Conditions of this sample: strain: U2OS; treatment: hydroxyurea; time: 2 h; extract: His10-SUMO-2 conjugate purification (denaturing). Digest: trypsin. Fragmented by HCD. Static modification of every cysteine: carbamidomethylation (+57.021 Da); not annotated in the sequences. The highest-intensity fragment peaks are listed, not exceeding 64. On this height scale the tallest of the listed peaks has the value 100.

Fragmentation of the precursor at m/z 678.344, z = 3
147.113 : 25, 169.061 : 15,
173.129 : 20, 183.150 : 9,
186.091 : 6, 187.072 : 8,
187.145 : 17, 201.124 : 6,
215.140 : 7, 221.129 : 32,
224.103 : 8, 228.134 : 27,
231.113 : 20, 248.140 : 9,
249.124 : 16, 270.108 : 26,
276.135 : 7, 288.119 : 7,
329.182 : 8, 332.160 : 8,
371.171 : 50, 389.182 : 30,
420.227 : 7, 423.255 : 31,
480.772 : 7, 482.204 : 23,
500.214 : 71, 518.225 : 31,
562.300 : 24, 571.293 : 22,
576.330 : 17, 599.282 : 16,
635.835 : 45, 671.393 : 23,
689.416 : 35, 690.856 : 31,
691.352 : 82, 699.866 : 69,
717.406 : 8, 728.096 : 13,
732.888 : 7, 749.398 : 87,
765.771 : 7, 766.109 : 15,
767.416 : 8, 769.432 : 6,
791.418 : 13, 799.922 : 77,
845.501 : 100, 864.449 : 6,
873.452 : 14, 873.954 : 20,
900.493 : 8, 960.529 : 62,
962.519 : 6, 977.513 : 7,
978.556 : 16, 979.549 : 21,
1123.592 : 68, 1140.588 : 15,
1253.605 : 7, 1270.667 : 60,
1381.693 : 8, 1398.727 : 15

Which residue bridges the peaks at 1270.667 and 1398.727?
Gap: 128.060 | Match: glutamine (Q) | Residue mass: 128.059

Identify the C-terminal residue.
K = lysine.

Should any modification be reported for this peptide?
No, none.

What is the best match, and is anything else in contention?
EGTFTVQFYDGVIRCLK
Confidence: high, 99%

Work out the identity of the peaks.
845.50 = y7 | 749.40 = y12^2 | 691.35 = y11-NH3^2 | 799.92 = y13^2 | 699.87 = y11^2 | 1123.59 = y9 | 960.53 = y8 | 1270.67 = y10 | 635.84 = y10^2 | 689.42 = y5 | 221.13 = int(TF-CO) | 690.86 = y11-H2O^2 | 423.26 = y7^2 | 518.23 = b5-H2O | 228.13 = int(VQ) | 270.11 = b3-H2O | 147.11 = y1 | 562.30 = y9^2 | 173.13 = int(TV-CO) | 873.95 = y14^2 iso1 | 231.11 = int(TF-H2O) | 576.33 = y4 | 249.12 = int(TF) | 1398.73 = y11 | 169.06 = b2-H2O | 873.45 = y14^2 | 791.42 = y13-NH3^2 | 248.14 = int(QF-CO) | 329.18 = int(TVQ) | 187.07 = b2 | 1381.69 = y11-NH3 | 288.12 = b3 | 480.77 = y8^2 | 420.23 = y3 | 276.14 = int(QF) | 864.45 = y14-H2O^2 | 201.12 = int(TV)